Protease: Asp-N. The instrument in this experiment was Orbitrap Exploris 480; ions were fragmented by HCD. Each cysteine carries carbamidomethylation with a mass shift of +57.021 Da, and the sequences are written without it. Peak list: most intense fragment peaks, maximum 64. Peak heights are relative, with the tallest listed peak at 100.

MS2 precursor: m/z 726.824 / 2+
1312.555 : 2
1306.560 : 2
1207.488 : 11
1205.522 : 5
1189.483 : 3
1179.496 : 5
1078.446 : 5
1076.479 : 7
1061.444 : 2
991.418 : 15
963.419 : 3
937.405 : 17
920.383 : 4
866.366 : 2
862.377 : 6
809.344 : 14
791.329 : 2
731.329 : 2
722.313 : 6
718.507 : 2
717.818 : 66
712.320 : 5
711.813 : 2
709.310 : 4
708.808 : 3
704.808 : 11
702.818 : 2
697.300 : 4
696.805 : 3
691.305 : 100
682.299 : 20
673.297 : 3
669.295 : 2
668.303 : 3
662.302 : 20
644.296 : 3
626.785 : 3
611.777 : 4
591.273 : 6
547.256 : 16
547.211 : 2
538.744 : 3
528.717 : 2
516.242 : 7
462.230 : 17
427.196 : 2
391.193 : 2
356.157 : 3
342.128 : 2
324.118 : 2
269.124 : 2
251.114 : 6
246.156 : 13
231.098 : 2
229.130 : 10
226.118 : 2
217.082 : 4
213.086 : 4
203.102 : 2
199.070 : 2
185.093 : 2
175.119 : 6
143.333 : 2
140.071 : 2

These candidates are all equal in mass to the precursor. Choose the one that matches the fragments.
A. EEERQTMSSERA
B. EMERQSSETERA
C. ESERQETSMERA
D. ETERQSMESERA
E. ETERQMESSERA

D (ETERQSMESERA).

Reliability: near certain, 99%
Peak labels:
246.16,y2 +RA
462.23,y4 +SE
591.27,y5 +E
722.31,y6 +M
809.34,y7 +S
937.41,y8 +Q
547.26,y9++ +R
611.78,y10++ +E
662.30,y11++ +T
231.10,b2 +ET
516.24,b4 +ER
644.30,b5 +Q
731.33,b6 +S
862.38,b7 +M
991.42,b8 +E
1078.45,b9 +S
1207.49,b10 +E
682.30,b11++ +R
229.13,y2-NH3
791.33,y7-H2O
920.38,y8-NH3
1076.48,y9-NH3
538.74,y9-NH3++
1205.52,y10-NH3
1306.56,y11-NH3
213.09,b2-H2O
342.13,b3-H2O
1189.48,b10-H2O
673.30,b11-H2O++
203.10,a2
963.42,a8
1179.50,a10
717.82,precursor-H2O++
199.07,internal ES-H2O
217.08,internal ES